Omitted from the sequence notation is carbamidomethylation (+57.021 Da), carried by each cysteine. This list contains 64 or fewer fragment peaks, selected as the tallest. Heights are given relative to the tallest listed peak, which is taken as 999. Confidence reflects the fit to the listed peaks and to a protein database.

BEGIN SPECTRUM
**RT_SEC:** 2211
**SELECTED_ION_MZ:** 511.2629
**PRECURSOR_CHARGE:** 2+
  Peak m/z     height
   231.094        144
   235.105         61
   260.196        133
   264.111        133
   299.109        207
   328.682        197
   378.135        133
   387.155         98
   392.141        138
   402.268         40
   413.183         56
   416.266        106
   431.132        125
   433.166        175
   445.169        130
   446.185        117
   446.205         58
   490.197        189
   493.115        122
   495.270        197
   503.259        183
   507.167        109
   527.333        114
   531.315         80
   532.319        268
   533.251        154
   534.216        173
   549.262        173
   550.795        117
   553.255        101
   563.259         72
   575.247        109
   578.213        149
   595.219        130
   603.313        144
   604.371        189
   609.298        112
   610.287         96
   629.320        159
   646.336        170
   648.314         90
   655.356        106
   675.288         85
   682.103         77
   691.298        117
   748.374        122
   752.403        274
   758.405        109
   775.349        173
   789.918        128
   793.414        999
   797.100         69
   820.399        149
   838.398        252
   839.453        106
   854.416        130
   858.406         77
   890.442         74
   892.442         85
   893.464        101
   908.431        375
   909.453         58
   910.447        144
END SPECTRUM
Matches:
* LDFDEAAKI (99%)
Mods: none
Precursor mass error: -1.5 ppm
Bond coverage: 8 of 8
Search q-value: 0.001
Peptide ends: one end was not made by the enzyme
Stretches of unproven order: none
Peak assignments: 260.196: y2; 402.268: y4; 446.205: y8-NH3^2; 531.315: y5; 629.320: y6-NH3; 646.336: y6; 691.298: b6; 793.414: y7; 890.442: b8; 908.431: y8

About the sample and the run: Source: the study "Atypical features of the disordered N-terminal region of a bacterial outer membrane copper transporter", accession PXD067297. Biological source: Caulobacter vibrioides NA1000. The sample: strain: NA1000; medium: PYE. The proteins underwent trypsin digestion. The spectra were recorded on timsTOF Pro.